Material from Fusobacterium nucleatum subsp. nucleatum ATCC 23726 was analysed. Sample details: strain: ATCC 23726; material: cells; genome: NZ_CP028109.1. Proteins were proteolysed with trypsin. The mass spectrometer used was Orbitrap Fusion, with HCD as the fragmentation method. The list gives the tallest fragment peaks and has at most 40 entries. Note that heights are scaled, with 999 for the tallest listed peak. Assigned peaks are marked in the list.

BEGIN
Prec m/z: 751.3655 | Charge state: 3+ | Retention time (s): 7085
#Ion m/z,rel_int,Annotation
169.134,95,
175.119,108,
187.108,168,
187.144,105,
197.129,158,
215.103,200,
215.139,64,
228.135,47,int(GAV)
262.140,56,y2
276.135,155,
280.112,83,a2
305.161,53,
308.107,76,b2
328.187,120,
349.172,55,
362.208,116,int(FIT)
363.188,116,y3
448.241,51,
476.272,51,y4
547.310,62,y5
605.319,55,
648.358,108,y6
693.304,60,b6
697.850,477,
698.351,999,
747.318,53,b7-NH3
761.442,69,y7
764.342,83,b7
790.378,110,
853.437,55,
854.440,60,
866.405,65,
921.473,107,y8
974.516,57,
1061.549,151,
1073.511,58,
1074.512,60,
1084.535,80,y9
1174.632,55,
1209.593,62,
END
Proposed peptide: C[+57.0215]FITNGAVASFYC[+57.0215]ITAITDK
Confidence: 0.99
Not ruled out: none
Mods: carbamidomethylation on C1 and carbamidomethylation on C13
Molecular formula: C100H154N24O31S2
Calculated monoisotopic mass: 2251.0653 Da
Intensity explained: 24%
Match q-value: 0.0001
Protein match: Acyl-CoA dehydrogenase, C-terminal domain protein (acdA, D5REL3)
Organism: Fusobacterium nucleatum
Observed mass: 2251.075 Da